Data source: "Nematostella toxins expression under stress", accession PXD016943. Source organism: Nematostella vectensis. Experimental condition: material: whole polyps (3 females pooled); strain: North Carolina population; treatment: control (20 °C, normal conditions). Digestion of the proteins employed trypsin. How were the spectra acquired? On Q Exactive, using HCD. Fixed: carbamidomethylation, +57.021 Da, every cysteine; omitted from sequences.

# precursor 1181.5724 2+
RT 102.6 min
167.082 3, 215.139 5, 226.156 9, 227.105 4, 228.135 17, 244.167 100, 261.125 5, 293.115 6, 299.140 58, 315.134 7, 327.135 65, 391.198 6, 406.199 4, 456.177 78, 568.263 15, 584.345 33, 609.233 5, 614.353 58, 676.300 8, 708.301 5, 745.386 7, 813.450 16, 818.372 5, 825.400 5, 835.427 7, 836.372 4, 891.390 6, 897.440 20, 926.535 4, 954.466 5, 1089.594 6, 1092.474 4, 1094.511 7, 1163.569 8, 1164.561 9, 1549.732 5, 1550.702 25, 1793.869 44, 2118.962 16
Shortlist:
* YYELPESDFEYITQPKDPK (probable, 90%)
Elemental formula: C110H156N22O36 | Error: +10.6 ppm | Intensity explained: 67% | Bond coverage: 8 of 18 | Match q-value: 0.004 | Observed mass: 2361.130 Da
Marked peaks: internal IT (215.14); y(2)-H2O (226.16); internal PE (227.11); y(2) (244.17); internal YE (293.12); a(2) (299.14); b(2) (327.14); internal YEL (406.20); b(3) (456.18); y(5) (584.35); y(7) (813.45); y(15)++ (897.44); y(8) (926.54); y(9) (1089.59); y(15) (1793.87); b(17) (2118.96)